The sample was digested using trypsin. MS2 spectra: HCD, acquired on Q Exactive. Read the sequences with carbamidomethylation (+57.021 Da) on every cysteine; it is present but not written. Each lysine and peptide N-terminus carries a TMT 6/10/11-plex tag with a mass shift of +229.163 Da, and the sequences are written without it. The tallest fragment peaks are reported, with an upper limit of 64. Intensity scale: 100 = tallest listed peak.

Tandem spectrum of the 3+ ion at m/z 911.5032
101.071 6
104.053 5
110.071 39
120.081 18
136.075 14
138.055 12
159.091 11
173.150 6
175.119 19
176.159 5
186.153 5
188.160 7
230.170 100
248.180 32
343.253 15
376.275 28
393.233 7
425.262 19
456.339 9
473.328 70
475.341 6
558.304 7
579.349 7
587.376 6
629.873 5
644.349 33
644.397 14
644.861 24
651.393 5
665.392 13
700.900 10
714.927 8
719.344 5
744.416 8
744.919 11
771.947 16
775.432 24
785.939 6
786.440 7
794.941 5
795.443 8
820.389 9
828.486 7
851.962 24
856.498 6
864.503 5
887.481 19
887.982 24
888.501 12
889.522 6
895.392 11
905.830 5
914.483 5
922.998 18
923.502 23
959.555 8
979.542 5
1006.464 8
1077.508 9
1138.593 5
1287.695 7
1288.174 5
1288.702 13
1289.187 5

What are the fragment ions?
104.053: immonium M | 120.081: immonium F | 136.075: immonium Y | 230.170: tag ion | 376.275: y1 | 393.233: b1 | 473.328: y2 | 644.397: y4 | 700.900: b8++ | 744.416: b9++ | 744.919: b9++ isotope | 775.432: y5 | 785.939: b10-H2O++ | 786.440: b10-H2O++ isotope | 794.941: b10++ | 795.443: b10++ isotope | 851.962: b11++ | 887.481: b12++ | 887.982: b12++ isotope | 905.830: prec-NH3+++ | 914.483: b13-NH3++ | 922.998: b13++ | 923.502: b13++ isotope | 959.555: y7 | 979.542: b14++

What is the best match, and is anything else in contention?
YFKAFGDLSTNAAIMGNPK (0.99)

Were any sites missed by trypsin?
The missed-cleavage count is 1, with no cut after K3.

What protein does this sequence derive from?
Hemoglobin subunit epsilon 1 (HBE1, A0A669B8U4), residues 102 to 120.

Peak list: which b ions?
b1, b8, b9, b10, b11, b12, b13 and b14.

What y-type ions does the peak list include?
y1, y2, y4, y5 and y7.